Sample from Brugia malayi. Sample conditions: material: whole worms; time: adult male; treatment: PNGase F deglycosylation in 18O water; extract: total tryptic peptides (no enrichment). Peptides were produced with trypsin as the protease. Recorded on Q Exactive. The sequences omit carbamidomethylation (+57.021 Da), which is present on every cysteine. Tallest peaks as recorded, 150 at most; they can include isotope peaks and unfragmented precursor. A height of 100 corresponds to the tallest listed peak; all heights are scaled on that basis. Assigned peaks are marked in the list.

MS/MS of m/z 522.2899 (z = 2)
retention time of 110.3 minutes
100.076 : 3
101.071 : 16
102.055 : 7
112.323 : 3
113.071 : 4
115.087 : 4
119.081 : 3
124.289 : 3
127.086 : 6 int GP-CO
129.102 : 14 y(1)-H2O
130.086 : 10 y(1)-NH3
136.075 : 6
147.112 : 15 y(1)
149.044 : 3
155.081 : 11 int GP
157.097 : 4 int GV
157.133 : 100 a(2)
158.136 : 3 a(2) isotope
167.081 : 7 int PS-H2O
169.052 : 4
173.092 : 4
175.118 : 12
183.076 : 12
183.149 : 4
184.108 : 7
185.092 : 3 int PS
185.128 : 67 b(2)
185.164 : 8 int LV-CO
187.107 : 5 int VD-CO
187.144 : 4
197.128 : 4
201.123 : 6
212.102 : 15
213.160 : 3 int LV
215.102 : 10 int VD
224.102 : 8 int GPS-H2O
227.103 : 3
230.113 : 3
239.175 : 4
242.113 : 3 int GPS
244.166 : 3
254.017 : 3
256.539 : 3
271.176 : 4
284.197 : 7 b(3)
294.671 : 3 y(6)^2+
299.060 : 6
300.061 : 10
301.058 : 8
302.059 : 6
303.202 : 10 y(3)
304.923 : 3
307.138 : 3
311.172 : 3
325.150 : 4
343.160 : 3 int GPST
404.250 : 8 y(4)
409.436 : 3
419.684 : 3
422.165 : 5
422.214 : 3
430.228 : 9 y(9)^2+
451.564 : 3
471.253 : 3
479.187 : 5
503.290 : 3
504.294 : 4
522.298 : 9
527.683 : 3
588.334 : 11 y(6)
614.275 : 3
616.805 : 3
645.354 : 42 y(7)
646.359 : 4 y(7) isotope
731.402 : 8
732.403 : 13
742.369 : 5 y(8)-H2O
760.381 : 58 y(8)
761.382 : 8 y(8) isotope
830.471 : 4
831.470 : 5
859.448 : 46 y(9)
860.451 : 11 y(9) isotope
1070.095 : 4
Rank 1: ALVDGPSTGVK
Est. probability: 0.99
Could also be: none in contention
Calculated monoisotopic mass: 1042.5659 Da
Share of listed intensity explained: 65%
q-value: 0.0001
Protein's organism: Brugia malayi
Neutral mass: 1042.565 Da
Residues the ladder does not order: A1-L2, P6-S7, G9-V10